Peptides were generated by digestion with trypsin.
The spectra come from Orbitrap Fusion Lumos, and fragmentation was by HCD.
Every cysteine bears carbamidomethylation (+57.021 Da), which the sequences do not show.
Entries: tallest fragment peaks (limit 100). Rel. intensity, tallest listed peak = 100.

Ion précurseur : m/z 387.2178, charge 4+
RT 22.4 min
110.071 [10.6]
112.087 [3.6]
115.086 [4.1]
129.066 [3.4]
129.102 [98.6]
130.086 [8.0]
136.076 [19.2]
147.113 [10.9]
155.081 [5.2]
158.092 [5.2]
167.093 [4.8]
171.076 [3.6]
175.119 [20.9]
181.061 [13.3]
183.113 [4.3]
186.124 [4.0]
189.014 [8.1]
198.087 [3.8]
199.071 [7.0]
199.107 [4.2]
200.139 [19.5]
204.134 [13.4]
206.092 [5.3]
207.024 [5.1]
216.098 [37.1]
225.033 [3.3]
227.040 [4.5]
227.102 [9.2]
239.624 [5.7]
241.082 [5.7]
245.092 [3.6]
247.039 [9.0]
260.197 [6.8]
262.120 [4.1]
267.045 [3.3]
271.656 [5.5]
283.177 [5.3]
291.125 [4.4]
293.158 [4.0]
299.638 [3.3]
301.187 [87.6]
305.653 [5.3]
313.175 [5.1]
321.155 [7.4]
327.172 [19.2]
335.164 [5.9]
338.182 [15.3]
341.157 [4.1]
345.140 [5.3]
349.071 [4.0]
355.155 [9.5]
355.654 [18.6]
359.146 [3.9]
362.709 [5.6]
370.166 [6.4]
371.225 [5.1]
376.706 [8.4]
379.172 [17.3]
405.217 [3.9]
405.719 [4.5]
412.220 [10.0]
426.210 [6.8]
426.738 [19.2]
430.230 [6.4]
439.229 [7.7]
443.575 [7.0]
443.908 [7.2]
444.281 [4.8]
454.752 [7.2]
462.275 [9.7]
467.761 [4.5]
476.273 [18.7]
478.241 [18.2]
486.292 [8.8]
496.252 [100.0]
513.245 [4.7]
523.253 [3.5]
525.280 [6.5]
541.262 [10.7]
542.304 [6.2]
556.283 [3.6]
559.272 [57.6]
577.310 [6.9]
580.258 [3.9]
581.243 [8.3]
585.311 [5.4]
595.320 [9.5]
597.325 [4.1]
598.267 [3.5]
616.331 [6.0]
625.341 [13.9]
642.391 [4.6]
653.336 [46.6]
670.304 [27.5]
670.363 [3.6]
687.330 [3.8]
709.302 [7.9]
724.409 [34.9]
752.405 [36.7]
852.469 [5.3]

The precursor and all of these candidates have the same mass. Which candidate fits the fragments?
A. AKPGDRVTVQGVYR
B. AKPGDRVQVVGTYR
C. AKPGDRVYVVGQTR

AKPGDRVQVVGTYR (B). Looking at matched b and y ions, we get 7 for A, 13 for B and 6 for C.

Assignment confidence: 99%
Marked peaks: 112.087 is immonium R-17, 136.076 is immonium Y, 158.092 is y1-17, 175.119 is y1, 183.113 is b2-17, 200.139 is b2, 239.624 is y4-18^2, 283.177 is int KPG, 313.175 is b6^2, 321.155 is y2-17, 338.182 is y2, 362.709 is b7^2, 426.210 is int PGDR, 426.738 is b8^2, 439.229 is y3, 467.761 is b9-17^2, 476.273 is b9^2, 478.241 is y4-18, 496.252 is y4, 525.280 is int PGDRV, 577.310 is y5-18, 595.320 is y5, 616.331 is y11-18^2, 625.341 is b6, 653.336 is int PGDRVQ, 724.409 is b7, 852.469 is b8
Likely co-fragmented peptide: SQEEPGK, charge 2, m/z 387.68; its peaks: 147.113 is y1, 204.134 is y2, 216.098 is b2, 301.187 is y3, 345.140 is b3, 430.230 is y4, 559.272 is y5, 687.330 is y6